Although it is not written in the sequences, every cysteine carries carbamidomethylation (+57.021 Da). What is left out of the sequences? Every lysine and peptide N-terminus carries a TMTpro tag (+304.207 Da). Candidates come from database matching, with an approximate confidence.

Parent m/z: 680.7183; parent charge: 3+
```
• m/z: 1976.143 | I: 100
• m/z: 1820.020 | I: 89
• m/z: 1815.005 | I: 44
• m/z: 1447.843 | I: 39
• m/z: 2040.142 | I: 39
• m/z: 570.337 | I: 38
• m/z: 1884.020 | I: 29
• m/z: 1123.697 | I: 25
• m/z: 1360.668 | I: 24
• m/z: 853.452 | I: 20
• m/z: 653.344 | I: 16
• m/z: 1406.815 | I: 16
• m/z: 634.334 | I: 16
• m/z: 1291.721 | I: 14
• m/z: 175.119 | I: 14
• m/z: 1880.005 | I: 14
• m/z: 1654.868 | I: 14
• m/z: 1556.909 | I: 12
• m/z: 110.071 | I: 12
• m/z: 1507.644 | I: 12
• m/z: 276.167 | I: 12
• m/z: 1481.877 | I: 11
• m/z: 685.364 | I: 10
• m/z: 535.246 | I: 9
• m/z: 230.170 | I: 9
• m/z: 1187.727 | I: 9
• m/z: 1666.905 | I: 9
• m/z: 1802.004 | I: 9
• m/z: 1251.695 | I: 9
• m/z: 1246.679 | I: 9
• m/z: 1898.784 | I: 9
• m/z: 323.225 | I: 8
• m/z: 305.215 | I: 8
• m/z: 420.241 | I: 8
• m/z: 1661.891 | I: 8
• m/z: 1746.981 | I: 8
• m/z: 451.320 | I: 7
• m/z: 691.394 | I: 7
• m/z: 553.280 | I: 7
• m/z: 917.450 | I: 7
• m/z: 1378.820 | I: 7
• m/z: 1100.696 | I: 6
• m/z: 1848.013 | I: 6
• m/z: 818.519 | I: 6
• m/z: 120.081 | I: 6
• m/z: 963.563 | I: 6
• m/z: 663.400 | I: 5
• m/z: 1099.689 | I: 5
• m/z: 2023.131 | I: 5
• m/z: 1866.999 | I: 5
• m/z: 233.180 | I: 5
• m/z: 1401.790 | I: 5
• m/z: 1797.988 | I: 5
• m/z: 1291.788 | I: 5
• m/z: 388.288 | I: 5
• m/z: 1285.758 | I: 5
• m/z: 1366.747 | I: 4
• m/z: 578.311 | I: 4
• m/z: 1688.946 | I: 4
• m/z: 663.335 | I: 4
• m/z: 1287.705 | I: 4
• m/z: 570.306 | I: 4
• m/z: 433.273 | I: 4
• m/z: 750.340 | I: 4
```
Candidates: {"DTGIKPAN[+0.9840]GM[+15.9949]AAIR": 0.75}
Observed mass: 2039.133 Da
Peaks accounted for:
mz,ion
2040.14,p
570.34,y6-64
1123.70,b5
853.45,y9-64
1406.82,b8
634.33,y6
175.12,y1
1556.91,y13-64
685.36,y7-64
305.22,cleaved tag
420.24,b1
691.39,b4
917.45,y9
1378.82,a8
1848.01,b13-18
663.40,a4
1291.79,b7
1285.76,y10-64
578.31,b3
1688.95,b12-64

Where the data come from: Source species: Rattus norvegicus. The sample: material: hippocampus; time: young adult (8 weeks old at start); tmt mix: ethanol gavage and water gavage rats; fraction: 1. Digestion was done with trypsin. Recorded on Q Exactive HF.